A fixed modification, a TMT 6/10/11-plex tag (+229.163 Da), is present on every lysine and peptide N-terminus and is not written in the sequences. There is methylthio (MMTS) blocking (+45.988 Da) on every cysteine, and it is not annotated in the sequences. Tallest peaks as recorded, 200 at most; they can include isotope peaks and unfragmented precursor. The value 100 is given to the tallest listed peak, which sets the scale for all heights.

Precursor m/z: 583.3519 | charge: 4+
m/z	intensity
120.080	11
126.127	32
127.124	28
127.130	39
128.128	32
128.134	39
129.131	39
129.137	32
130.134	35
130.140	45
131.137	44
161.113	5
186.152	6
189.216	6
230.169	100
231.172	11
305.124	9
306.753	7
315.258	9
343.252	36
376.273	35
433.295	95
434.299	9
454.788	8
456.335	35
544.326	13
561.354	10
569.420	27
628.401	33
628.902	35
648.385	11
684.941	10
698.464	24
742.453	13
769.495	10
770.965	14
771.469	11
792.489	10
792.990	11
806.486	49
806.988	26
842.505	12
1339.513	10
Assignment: IILEAEKIDGAASQGK
Match confidence: high, 99%
Modifications: only the fixed ones | Elemental formula: C95[13C]12H183N22[15N]3O31 | Calculated mass: 2329.3825 Da | Precursor error: -1.7 ppm | Share of listed intensity explained: 91% | Cleavages seen: 14 of 15 | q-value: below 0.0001 | Neutral mass: 2329.378 Da
Fragment matches: y1 376.273, y2 433.295, y3 561.354, y4 648.385, b1 343.252, b2 456.335, b3 569.420, b4 698.464, b5 769.495, b7^2+ 628.401, b8^2+ 684.941, b9^2+ 742.453, b10^2+ 770.965, b11^2+ 806.486, y3-NH3 544.326, a1 315.258, tag ion 230.169, tag reporter 126.127, tag reporter 127.124, tag reporter 127.130, tag reporter 128.128, tag reporter 128.134, tag reporter 129.131, tag reporter 129.137, tag reporter 130.134, tag reporter 130.140, tag reporter 131.137, tag ion 13C 231.172, y2 13C 434.299, b7^2+ 13C 628.902, b10^2+ 13C 771.469, b11^2+ 13C 806.988

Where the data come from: The study's record names Mus musculus and Rattus norvegicus. Protease: trypsin. The measurements were made on Q Exactive HF.